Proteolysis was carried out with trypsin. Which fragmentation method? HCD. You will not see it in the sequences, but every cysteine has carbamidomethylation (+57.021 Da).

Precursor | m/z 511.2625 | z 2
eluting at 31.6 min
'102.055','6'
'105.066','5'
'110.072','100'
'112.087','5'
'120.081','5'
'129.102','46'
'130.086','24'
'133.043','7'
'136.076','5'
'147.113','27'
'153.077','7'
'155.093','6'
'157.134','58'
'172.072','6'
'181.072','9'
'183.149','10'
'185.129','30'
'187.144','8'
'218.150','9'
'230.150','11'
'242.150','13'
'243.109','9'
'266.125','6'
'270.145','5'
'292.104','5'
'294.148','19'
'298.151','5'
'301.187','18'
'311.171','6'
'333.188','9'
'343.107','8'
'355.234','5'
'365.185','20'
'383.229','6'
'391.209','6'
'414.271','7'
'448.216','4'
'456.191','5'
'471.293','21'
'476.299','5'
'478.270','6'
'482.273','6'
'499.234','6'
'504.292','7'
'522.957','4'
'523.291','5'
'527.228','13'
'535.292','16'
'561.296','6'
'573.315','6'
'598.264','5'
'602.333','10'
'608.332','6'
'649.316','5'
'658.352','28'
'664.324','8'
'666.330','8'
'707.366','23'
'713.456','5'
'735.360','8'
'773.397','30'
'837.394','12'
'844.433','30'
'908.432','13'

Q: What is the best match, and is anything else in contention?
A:
#1 IAGNMGLAM(ox)K - confident

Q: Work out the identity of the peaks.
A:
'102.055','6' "unassigned"
'105.066','5' "unassigned"
'110.072','100' "unassigned"
'112.087','5' "unassigned"
'120.081','5' "unassigned"
'129.102','46' "y1-H2O"
'130.086','24' "y1-NH3"
'133.043','7' "unassigned"
'136.076','5' "unassigned"
'147.113','27' "y1"
'153.077','7' "unassigned"
'155.093','6' "unassigned"
'157.134','58' "a2"
'172.072','6' "unassigned"
'181.072','9' "unassigned"
'183.149','10' "unassigned"
'185.129','30' "b2"
'187.144','8' "unassigned"
'218.150','9' "unassigned"
'230.150','11' "y2-CH4SO"
'242.150','13' "b3"
'243.109','9' "internal AGN"
'266.125','6' "unassigned"
'270.145','5' "unassigned"
'292.104','5' "unassigned"
'294.148','19' "y2"
'298.151','5' "unassigned"
'301.187','18' "y3-CH4SO"
'311.171','6' "unassigned"
'333.188','9' "unassigned"
'343.107','8' "unassigned"
'355.234','5' "unassigned"
'365.185','20' "y3"
'383.229','6' "unassigned"
'391.209','6' "unassigned"
'414.271','7' "y4-CH4SO"
'448.216','4' "unassigned"
'456.191','5' "unassigned"
'471.293','21' "y5-CH4SO"
'476.299','5' "unassigned"
'478.270','6' "y4"
'482.273','6' "unassigned"
'499.234','6' "unassigned"
'504.292','7' "unassigned"
'522.957','4' "unassigned"
'523.291','5' "unassigned"
'527.228','13' "b6-NH3"
'535.292','16' "y5"
'561.296','6' "unassigned"
'573.315','6' "unassigned"
'598.264','5' "unassigned"
'602.333','10' "y6-CH4SO"
'608.332','6' "unassigned"
'649.316','5' "unassigned"
'658.352','28' "unassigned"
'664.324','8' "unassigned"
'666.330','8' "y6"
'707.366','23' "unassigned"
'713.456','5' "unassigned"
'735.360','8' "unassigned"
'773.397','30' "y8-CH4SO"
'837.394','12' "y8"
'844.433','30' "y9-CH4SO"
'908.432','13' "y9"

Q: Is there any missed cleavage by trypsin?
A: None present.

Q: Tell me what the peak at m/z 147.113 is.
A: It is y1 at m/z 147.113: the last residue (K), charge 1+.

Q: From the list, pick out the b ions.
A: b2 and b3.

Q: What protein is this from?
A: Sterol carrier protein 2 (Scp2, P32020), residues 525 to 534.